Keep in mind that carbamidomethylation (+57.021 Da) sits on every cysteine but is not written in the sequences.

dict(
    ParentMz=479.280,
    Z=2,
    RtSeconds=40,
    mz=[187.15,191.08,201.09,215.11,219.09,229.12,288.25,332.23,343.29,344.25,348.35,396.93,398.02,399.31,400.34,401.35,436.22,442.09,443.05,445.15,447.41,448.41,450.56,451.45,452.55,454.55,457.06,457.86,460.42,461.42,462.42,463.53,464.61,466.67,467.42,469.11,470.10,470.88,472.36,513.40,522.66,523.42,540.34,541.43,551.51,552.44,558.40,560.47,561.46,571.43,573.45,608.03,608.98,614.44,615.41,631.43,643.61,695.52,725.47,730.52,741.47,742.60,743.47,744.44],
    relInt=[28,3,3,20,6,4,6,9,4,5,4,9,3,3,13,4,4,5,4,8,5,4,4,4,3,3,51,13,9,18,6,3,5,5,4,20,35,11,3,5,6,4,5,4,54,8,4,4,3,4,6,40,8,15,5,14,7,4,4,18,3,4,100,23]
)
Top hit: TIETIGPVK, 0.50 or TIETLGPVK, 0.50
Marked peaks (top candidate):
343.29 → y3
400.34 → y4
513.40 → y5
614.44 → y6
743.47 → y7
215.11 → b2
344.25 → b3
558.40 → b5
615.41 → b6
725.47 → y7-H2O
540.34 → b5-H2O
187.15 → a2
470.10 → parent-H2O++
401.35 → y4 iso1
744.44 → y7 iso1

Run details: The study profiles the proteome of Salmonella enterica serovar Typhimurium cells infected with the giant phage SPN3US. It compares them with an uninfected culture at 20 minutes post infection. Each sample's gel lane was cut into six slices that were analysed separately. Protease used: trypsin. Spectra from LTQ Orbitrap Velos. Fragment m/z values are accurate only to about 0.5.